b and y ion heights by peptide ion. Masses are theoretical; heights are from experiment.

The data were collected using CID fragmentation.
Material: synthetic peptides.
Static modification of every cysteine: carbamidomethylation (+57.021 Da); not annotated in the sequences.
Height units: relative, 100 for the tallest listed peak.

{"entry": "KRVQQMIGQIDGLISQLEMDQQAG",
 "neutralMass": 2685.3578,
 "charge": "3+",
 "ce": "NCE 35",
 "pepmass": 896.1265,
 "mzs": [285.203, 384.272, 386.218, 403.194, 442.760, 471.271, 512.330, 518.221, 535.300, 591.842, 640.389, 649.261, 677.867, 734.409, 771.429, 778.304, 790.951, 834.467, 884.513, 898.496, 941.535, 955.038, 1019.446, 1069.594, 1085.080, 1106.478, 1142.593, 1182.678, 1206.622, 1219.562, 1270.652, 1279.639, 1297.704, 1306.170, 1332.646, 1389.668, 1467.810, 1504.695, 1617.779, 1802.859],
 "intensities": [2, 2, 5, 7, 33, 8, 3, 4, 11, 14, 22, 33, 5, 39, 11, 14, 100, 17, 12, 3, 3, 32, 42, 5, 36, 28, 30, 2, 39, 12, 27, 2, 3, 3, 4, 7, 1, 5, 2, 3],
 "ann": ["b2", "b3", "b6++", "y4", "b7++", "b8++", "b4", "y5", "b9++", "b10++", "b5", "y6", "b12++", "b13++", "b6", "y7", "b14++", "b15++", "b7", "b16++", "b8", "b17++", "y9", "b9", "b19++", "y10", "b20++", "b10", "b21++", "y11", "b22++", "y23++", "b11", "b23++", "y12", "y13", "b13", "y14", "y15", "y17"]}

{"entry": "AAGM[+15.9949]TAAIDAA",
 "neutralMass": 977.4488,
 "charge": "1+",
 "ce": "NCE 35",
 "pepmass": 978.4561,
 "mzs": [448.186, 519.223, 531.277, 590.260, 632.325, 703.344, 779.360, 818.371, 836.382, 889.408, 907.419],
 "intensities": [3, 10, 1, 22, 12, 76, 1, 55, 11, 100, 2],
 "ann": ["b5", "b6", "y6", "b7", "y7", "b8", "y8", "b9", "y9", "b10", "y10"]}

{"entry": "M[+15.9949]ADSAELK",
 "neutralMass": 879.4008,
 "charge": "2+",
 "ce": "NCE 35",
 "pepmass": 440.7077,
 "mzs": [147.113, 219.080, 260.197, 331.671, 334.107, 389.239, 421.139, 460.277, 492.176, 547.309, 621.218, 662.336, 733.373, 734.303],
 "intensities": [12, 31, 74, 2, 29, 17, 5, 10, 3, 36, 29, 100, 22, 19],
 "ann": ["y1", "b2", "y2", "y6++", "b3", "y3", "b4", "y4", "b5", "y5", "b6", "y6", "y7", "b7"]}

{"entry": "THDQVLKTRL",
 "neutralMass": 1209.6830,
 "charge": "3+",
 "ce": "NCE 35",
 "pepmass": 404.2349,
 "mzs": [177.574, 195.129, 239.114, 259.176, 315.719, 354.141, 365.253, 389.251, 429.282, 482.199, 486.795, 517.346, 540.301, 555.325, 581.268, 630.430, 694.352, 729.498],
 "intensities": [3, 13, 27, 4, 8, 15, 3, 57, 25, 9, 100, 35, 3, 23, 19, 11, 4, 3],
 "ann": ["b3++", "y3++", "b2", "y4++", "y5++", "b3", "y6++", "y3", "y7++", "b4", "y8++", "y4", "b9++", "y9++", "b5", "y5", "b6", "y6"]}

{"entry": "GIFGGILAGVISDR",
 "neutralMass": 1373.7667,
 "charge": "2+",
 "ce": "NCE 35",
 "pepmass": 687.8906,
 "mzs": [290.146, 318.181, 359.198, 375.203, 377.178, 432.224, 472.282, 490.262, 500.793, 529.304, 545.308, 589.330, 602.838, 646.352, 658.392, 659.380, 717.389, 729.429, 786.451, 830.473, 885.519, 943.557, 998.603, 1000.579, 1057.600, 1085.635, 1200.662, 1204.668],
 "intensities": [6, 2, 1, 4, 24, 4, 1, 32, 3, 1, 19, 16, 31, 100, 29, 51, 56, 58, 10, 53, 25, 7, 21, 10, 11, 9, 2, 2],
 "ann": ["y2", "b3", "y7++", "b4", "y3", "b5", "y9++", "y4", "y10++", "y11++", "b6", "y5", "y12++", "y6", "b7", "y13++", "y7", "b8", "b9", "y8", "b10", "y9", "b11", "y10", "y11", "b12", "b13", "y12"]}

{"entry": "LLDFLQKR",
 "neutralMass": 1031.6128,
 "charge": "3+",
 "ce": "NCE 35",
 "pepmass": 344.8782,
 "mzs": [175.119, 227.175, 403.730, 431.272, 460.272, 544.357],
 "intensities": [3, 8, 100, 3, 66, 1],
 "ann": ["y1", "b2", "y6++", "y3", "y7++", "y4"]}

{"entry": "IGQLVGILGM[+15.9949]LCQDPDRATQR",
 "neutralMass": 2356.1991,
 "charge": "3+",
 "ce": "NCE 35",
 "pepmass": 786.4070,
 "mzs": [299.171, 412.255, 422.225, 479.739, 511.324, 568.345, 623.783, 631.363, 680.325, 681.429, 753.843, 794.513, 838.896, 843.443, 851.535, 895.438, 923.949, 941.979, 973.483, 1030.025, 1111.654, 1122.565],
 "intensities": [5, 4, 4, 2, 9, 2, 2, 2, 3, 5, 6, 3, 27, 6, 1, 10, 100, 1, 36, 15, 1, 3],
 "ann": ["b3", "b4", "y7++", "y8++", "b5", "b6", "y10++", "y5", "y11++", "b7", "y12++", "b8", "y14++", "y7", "b9", "y15++", "y16++", "b17++", "y17++", "y18++", "b11", "y20++"]}

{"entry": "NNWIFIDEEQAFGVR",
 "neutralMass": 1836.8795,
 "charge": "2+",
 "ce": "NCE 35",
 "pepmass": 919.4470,
 "mzs": [274.187, 331.209, 415.172, 478.277, 528.257, 549.314, 582.288, 655.822, 675.325, 677.373, 788.409, 805.404, 806.416, 862.426, 903.436, 935.458, 1032.479, 1050.485, 1161.521, 1163.569, 1289.580, 1310.638, 1360.617, 1423.722, 1507.685, 1564.707, 1609.801, 1663.775],
 "intensities": [1, 11, 34, 19, 16, 14, 1, 1, 14, 16, 20, 19, 20, 4, 9, 13, 9, 66, 7, 34, 12, 100, 14, 33, 16, 3, 2, 12],
 "ann": ["y2", "y3", "b3", "y4", "b4", "y5", "y10++", "y11++", "b5", "y6", "b6", "y13++", "y7", "y14++", "b7", "y8", "b8", "y9", "b9", "y10", "b10", "y11", "b11", "y12", "b12", "b13", "y13", "b14"]}

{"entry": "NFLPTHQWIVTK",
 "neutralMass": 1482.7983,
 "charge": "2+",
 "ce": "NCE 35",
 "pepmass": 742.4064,
 "mzs": [248.160, 262.119, 347.229, 375.203, 456.259, 460.313, 472.255, 506.782, 512.754, 555.309, 569.296, 611.851, 618.830, 646.392, 669.354, 685.385, 710.362, 774.451, 838.421, 911.510, 1012.557, 1024.500, 1109.610, 1137.584, 1222.694, 1236.652, 1337.700],
 "intensities": [3, 11, 4, 24, 4, 2, 3, 2, 2, 34, 3, 24, 1, 4, 4, 6, 23, 4, 3, 5, 5, 4, 100, 8, 8, 10, 4],
 "ann": ["y2", "b2", "y3", "b3", "y7++", "y4", "b4", "y8++", "b8++", "y9++", "b9++", "y10++", "b10++", "y5", "b11++", "y11++", "b6", "y6", "b7", "y7", "y8", "b8", "y9", "b9", "y10", "b10", "b11"]}

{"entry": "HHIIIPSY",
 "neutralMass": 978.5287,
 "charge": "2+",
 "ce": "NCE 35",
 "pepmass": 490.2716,
 "mzs": [182.081, 269.113, 275.125, 356.219, 366.166, 388.209, 399.735, 479.250, 501.293, 614.377, 798.462],
 "intensities": [5, 2, 2, 4, 93, 2, 9, 9, 10, 100, 6],
 "ann": ["y1", "y2", "b2", "b6++", "y3", "b3", "b7++", "y4", "b4", "b5", "b7"]}